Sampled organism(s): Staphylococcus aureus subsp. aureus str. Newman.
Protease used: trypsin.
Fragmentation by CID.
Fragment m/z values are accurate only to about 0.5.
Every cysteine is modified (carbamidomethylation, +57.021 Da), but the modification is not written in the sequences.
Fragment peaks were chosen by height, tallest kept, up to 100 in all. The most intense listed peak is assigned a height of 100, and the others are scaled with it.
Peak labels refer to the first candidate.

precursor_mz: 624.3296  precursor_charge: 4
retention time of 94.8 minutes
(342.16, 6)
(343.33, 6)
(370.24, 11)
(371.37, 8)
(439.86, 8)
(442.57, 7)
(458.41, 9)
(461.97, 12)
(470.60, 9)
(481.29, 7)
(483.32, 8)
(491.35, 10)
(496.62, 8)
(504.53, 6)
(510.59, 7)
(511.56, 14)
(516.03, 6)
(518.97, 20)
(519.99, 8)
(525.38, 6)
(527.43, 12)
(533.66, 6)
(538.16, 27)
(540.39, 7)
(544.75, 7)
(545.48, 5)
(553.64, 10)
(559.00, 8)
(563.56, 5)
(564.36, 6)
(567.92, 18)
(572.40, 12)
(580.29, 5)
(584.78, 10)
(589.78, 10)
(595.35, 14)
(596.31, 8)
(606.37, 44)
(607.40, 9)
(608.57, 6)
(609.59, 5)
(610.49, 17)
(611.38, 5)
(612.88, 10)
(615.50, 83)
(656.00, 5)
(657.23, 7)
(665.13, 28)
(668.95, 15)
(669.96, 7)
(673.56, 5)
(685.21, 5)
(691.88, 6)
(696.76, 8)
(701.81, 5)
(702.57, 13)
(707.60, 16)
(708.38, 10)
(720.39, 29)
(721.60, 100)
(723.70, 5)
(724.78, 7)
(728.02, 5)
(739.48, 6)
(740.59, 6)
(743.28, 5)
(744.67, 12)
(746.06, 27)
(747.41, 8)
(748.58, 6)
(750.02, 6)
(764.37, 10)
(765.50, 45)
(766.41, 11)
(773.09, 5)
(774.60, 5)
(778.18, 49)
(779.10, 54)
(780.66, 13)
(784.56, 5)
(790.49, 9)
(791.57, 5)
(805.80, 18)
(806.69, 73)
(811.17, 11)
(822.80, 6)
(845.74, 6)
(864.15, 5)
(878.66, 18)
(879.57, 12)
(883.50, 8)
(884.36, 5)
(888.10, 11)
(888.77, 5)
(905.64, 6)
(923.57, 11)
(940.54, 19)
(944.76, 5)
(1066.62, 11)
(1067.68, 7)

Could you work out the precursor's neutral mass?
A neutral mass of 2493.289 Da follows from (m/z − 1.00728) × 4.

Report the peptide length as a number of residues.
22 residues long.

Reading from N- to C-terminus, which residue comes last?
It is arginine (R).

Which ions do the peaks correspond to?
491.35 y4, 606.37 y5, 720.39 y6, 883.50 y7, 940.54 y8, 527.43 y9^2, 1066.62 b10, 615.50 b11^2, 665.13 b12^2, 721.60 b13^2, 778.18 b14^2, 806.69 b15^2, 888.10 b16^2, 607.40 y5 iso1, 884.36 y7 iso1, 1067.68 b10 iso1

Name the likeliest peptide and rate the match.
* VKEIKDNPAAYVLLGYNDTTNR, probability 0.99